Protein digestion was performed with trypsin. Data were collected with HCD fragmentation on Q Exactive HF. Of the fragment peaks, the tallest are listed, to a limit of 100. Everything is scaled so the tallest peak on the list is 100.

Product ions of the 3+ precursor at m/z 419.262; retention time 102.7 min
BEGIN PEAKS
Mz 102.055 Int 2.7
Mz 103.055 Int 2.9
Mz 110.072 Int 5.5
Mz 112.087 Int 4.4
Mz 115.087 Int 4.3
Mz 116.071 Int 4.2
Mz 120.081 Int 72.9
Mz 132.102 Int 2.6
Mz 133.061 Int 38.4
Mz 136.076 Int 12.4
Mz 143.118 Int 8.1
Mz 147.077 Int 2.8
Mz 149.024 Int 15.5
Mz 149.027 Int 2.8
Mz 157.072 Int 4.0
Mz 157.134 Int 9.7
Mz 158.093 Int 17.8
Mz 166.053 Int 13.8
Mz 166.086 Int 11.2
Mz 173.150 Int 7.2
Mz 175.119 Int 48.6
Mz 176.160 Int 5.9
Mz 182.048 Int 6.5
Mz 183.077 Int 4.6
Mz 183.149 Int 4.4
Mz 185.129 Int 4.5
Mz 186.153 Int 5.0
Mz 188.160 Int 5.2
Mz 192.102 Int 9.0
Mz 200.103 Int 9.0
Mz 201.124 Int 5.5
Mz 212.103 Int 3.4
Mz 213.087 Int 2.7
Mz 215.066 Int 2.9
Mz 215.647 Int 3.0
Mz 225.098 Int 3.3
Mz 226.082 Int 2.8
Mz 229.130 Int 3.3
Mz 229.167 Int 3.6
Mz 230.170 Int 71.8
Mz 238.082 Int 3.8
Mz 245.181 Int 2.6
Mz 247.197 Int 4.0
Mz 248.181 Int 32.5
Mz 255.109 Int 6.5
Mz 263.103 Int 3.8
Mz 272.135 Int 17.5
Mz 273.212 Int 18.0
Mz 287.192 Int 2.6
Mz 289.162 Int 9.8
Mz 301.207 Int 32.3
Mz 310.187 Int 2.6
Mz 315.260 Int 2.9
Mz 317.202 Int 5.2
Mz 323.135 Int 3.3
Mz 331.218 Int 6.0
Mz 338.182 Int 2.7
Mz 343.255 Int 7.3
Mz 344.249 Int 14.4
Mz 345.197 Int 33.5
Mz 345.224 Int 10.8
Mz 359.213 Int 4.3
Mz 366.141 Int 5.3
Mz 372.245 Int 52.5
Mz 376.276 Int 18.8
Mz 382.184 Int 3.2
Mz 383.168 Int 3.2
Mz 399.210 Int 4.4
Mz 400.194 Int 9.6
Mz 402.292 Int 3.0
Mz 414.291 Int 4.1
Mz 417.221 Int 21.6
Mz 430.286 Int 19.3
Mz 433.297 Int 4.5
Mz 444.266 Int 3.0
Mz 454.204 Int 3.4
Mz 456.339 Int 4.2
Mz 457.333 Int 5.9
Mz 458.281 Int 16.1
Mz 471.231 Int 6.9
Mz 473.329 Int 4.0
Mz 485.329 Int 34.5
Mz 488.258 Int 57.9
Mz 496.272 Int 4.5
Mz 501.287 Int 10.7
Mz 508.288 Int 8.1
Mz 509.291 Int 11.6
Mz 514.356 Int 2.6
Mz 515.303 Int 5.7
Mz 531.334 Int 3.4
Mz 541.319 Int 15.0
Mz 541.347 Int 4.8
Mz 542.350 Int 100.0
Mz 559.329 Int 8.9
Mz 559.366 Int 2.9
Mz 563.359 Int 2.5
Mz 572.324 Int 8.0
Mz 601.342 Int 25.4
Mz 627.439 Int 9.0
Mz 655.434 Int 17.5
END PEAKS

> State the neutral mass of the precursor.
Computed: 1254.764 Da. Method: (m/z − 1.00728) × 3.

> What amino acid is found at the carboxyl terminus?
That is arginine (R).

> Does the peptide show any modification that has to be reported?
Yes. To be listed: a TMT 6/10/11-plex tag on the N-terminus.

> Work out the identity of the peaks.
y1 +R = 175.119, y2 +N = 289.162, y3 +Q = 417.221, y4 +A = 488.258, y5 +I = 601.342, b1 +(tmt)-A = 301.207, b2 +A = 372.245, b3 +L = 485.329, b4 +G = 542.350, b5 +I = 655.434, y1-NH3 = 158.093, y2-NH3 = 272.135, y3-H2O = 399.210, y3-NH3 = 400.194, y4-NH3 = 471.231, a1 = 273.212, a2 = 344.249, a3 = 457.333, a4 = 514.356, a5 = 627.439, internal AL-CO = 157.134, internal AL = 185.129, internal AQ = 200.103, imm(R-NH3) = 112.087, cleaved tag = 230.170

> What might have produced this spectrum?
(tmt)-AALGIIAQNR (prob. 0.99)

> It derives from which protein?
Protein kinase domain-containing protein (EMIHUDRAFT_432669, R1CCX2), residues 312 to 321; the same sequence is also encoded elsewhere (other genes: 2).

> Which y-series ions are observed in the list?
y1, y2, y3, y4 and y5.